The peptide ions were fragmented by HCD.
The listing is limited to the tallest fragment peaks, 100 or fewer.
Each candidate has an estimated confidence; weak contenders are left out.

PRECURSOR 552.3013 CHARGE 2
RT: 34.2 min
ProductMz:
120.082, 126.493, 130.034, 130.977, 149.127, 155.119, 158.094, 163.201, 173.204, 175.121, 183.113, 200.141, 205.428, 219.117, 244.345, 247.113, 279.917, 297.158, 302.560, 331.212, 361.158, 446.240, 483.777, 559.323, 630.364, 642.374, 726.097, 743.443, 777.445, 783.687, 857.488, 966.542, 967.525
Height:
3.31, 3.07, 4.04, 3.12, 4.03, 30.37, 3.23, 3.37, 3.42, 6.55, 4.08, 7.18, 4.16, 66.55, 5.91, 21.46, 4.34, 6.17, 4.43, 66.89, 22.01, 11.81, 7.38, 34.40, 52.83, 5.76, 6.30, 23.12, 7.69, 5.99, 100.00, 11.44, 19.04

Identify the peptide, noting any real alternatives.
M(ox)VNLALDGVR (0.99)

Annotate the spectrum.
  857.488 y8
  331.212 y3
  219.117 a2
  630.364 y6
  559.323 y5
  743.443 y7
  361.158 b3
  247.113 b2
  446.240 y4
  175.121 y1
  297.158 b3-CH4SO
  183.113 b2-CH4SO
  158.094 y1-NH3